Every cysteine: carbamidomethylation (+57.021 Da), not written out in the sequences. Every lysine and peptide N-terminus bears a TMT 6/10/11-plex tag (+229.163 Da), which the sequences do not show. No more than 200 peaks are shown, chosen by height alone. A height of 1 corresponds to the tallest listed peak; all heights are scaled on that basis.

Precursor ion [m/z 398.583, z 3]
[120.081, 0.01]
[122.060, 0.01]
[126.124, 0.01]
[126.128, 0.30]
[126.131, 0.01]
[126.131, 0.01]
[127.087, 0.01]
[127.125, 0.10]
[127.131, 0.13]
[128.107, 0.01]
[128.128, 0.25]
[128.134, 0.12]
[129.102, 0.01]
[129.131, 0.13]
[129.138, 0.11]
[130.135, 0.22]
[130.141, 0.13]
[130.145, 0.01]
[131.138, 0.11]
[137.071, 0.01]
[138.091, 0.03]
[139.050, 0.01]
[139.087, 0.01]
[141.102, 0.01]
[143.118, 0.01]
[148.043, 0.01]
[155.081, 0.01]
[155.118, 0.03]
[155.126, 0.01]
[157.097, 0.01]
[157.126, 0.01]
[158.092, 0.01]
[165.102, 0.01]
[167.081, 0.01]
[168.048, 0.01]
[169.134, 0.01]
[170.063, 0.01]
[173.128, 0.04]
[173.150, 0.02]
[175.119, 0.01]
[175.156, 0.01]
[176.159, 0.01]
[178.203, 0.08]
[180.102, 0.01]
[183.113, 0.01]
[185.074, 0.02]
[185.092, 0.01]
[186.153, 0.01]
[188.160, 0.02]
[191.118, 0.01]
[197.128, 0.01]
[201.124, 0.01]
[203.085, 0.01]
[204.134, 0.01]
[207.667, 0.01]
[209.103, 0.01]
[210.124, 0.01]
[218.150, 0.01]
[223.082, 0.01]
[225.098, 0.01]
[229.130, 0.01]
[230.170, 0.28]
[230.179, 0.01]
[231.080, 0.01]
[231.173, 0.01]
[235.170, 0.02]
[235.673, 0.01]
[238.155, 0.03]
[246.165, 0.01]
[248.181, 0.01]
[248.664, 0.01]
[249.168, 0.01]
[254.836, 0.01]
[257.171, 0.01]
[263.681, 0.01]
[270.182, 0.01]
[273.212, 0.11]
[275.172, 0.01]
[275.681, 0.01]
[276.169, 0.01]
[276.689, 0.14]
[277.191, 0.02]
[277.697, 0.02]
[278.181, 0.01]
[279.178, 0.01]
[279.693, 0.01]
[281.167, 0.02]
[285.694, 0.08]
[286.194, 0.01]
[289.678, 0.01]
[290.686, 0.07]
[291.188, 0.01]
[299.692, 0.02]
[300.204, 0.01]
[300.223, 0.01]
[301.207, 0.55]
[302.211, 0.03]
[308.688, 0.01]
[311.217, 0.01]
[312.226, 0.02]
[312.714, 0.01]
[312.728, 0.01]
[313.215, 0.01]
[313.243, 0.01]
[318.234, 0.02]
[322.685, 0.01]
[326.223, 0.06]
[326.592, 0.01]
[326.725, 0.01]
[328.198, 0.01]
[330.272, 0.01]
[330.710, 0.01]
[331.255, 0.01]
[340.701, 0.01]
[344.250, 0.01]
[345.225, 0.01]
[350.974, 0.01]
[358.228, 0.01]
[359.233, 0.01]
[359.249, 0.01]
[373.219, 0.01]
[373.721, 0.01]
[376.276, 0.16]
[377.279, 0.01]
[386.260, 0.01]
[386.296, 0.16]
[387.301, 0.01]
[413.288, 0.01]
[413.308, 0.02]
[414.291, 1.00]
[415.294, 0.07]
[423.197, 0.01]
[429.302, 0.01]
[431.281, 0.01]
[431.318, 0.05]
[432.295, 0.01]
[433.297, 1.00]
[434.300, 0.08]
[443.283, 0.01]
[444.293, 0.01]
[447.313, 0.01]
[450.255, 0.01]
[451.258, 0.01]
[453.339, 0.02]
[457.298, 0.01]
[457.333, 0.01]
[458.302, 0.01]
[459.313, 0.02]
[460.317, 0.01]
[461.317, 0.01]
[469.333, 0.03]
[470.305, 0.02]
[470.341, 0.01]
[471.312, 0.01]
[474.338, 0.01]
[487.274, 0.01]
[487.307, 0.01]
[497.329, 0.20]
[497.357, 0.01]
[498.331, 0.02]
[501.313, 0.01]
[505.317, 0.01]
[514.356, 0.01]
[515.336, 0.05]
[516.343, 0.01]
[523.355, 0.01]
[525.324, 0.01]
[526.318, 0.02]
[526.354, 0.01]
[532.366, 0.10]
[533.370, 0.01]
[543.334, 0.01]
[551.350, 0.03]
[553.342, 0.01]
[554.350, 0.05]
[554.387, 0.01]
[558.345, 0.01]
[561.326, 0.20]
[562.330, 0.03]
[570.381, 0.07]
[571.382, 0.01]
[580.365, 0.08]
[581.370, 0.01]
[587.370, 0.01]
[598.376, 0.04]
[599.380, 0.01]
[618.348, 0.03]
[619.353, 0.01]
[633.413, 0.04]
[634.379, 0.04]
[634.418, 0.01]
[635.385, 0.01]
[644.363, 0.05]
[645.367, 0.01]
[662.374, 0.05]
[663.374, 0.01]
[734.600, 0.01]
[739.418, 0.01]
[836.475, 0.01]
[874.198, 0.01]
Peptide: ALM(ox)TVGK
ID confidence: almost certain
Modifications: oxidation on M3; Monoisotopic mass: 1192.7255 Da; Share of listed intensity explained: 76%; Cleavages seen: 6 of 6; From protein: Asparagine--tRNA ligase, cytoplasmic (Nars1, Q8BP47); Species: Mus musculus; Precursor neutral mass: 1192.727 Da
Peak identities: 376.276 is y1 | 433.297 is y2 | 532.366 is y3 | 633.413 is y4 | 301.207 is b1 | 414.291 is b2 | 561.326 is b3 | 662.374 is b4 | 359.249 is y1-NH3 | 514.356 is y3-H2O | 515.336 is y3-NH3 | 497.329 is b3-CH4SO | 598.376 is b4-CH4SO | 644.363 is b4-H2O | 273.212 is a1 | 386.296 is a2 | 634.379 is a4 | 129.102 is int VG-CO | 157.097 is int VG | 173.128 is int TV-CO | 183.113 is int TV-H2O | 201.124 is int TV | 230.170 is whole tag | 126.124 is reporter | 126.128 is reporter | 126.131 is reporter | 126.131 is reporter | 127.125 is reporter | 127.131 is reporter | 128.128 is reporter | 128.134 is reporter | 129.131 is reporter | 129.138 is reporter | 130.135 is reporter | 130.141 is reporter | 130.145 is reporter | 131.138 is reporter | 231.173 is whole tag iso1 | 302.211 is b1 iso1 | 377.279 is y1 iso1 | 387.301 is a2 iso1 | 415.294 is b2 iso1 | 434.300 is y2 iso1 | 498.331 is b3-CH4SO iso1 | 516.343 is y3-NH3 iso1 | 533.370 is y3 iso1 | 562.330 is b3 iso1 | 599.380 is b4-CH4SO iso1 | 634.418 is y4 iso1 | 635.385 is a4 iso1 | 645.367 is b4-H2O iso1 | 663.374 is b4 iso1

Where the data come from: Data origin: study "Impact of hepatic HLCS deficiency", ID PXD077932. Sample species: Mus musculus. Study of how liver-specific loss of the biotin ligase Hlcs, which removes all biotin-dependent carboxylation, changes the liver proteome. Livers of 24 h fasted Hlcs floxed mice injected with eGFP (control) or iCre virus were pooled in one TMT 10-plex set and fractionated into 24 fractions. Experimental condition: run type: fraction series; material: liver; genotype: Hlcs floxed; time: 24 h fasted; tmt mix: eGFP-injected control and iCre-injected Hlcs liver knockout; fraction: 9. enzyme=trypsin. Instrument used: Orbitrap Fusion Lumos. Fragmentation used: HCD.